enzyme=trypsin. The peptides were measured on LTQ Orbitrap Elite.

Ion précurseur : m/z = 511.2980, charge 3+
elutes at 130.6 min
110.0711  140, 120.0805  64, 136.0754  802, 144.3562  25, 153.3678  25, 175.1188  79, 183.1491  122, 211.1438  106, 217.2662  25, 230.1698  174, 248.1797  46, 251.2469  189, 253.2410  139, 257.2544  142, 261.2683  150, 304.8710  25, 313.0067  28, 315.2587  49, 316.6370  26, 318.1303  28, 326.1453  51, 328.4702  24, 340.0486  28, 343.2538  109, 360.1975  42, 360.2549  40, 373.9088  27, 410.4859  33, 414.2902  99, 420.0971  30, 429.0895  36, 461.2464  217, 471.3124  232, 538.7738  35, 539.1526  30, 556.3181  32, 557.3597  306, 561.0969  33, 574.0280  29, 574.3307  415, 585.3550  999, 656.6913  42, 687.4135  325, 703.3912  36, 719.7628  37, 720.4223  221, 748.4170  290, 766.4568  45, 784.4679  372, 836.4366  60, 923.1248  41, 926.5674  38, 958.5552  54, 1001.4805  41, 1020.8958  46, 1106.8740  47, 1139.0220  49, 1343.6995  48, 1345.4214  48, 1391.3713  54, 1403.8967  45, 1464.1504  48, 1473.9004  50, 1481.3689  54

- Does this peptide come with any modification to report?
  The answer is yes: a TMT 6/10/11-plex tag on the N-terminus.

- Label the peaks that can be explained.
  175.1188 (y1 +R), 360.1975 (y3 +GQ), 461.2464 (y4 +T), 574.3307 (y5 +L), 687.4135 (y6 +L), 784.4679 (y7 +P), 343.2538 (b1 +(tmt)-L), 414.2902 (b2 +A), 471.3124 (b3 +G), 585.3550 (b4 +N), 748.4170 (b5 +Y), 958.5552 (b7 +PL), 556.3181 (y5-H2O), 766.4568 (y7-H2O), 315.2587 (a1), 557.3597 (a4), 720.4223 (a5), 183.1491 (internal PL-CO), 211.1438 (internal PL), 136.0754 (imm. Y), 230.1698 (intact tag)

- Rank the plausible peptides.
  (tmt)-LAGNYPLLTGQR, probability 0.99

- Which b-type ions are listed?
  b1, b2, b3, b4, b5 and b7.

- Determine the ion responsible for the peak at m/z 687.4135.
  That peak, m/z 687.4135, is y6: the last 6 residues (LLTGQR), charge 1+.

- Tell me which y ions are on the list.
  y1, y3, y4, y5, y6 and y7.

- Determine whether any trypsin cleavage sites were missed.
  None present.